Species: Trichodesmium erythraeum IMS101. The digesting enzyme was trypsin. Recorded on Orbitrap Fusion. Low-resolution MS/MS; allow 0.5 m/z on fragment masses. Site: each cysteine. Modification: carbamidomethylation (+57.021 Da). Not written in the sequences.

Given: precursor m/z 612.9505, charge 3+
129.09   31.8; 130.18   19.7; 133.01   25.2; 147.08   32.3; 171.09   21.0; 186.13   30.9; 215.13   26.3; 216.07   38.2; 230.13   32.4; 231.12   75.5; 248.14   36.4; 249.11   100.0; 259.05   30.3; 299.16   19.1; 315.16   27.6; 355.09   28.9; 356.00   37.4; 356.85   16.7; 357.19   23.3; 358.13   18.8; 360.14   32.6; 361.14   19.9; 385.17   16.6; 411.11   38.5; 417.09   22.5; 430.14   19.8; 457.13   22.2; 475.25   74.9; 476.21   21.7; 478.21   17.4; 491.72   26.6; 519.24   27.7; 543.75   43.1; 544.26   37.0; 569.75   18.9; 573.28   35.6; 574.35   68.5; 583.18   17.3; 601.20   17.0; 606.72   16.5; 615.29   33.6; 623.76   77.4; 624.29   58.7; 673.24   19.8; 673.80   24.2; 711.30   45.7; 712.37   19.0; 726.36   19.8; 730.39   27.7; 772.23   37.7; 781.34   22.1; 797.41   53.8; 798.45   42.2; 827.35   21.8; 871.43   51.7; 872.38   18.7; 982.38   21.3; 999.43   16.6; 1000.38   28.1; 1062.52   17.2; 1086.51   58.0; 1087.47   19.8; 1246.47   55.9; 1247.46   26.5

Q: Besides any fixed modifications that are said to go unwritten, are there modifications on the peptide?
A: No, none.

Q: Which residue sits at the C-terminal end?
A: Residue: lysine (K).

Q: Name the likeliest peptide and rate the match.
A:
* EFTNVCSQCHVGGITK: 0.99

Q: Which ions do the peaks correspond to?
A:
147.08	y1
248.14	y2
475.25	y5
574.35	y6
711.30	y7
871.43	y8
999.43	y9
1086.51	y10
543.75	y10(2+)
1246.47	y11
623.76	y11(2+)
673.80	y12(2+)
781.34	y14(2+)
129.09	y1-18
231.12	y2-17
259.05	b2-18
360.14	b3-18
573.28	b5-18
249.11	a2
491.72	y9-17(2+) or y9-18(2+)
476.21	y5+i
712.37	y7+i
872.38	y8+i
1087.47	y10+i
1247.46	y11+i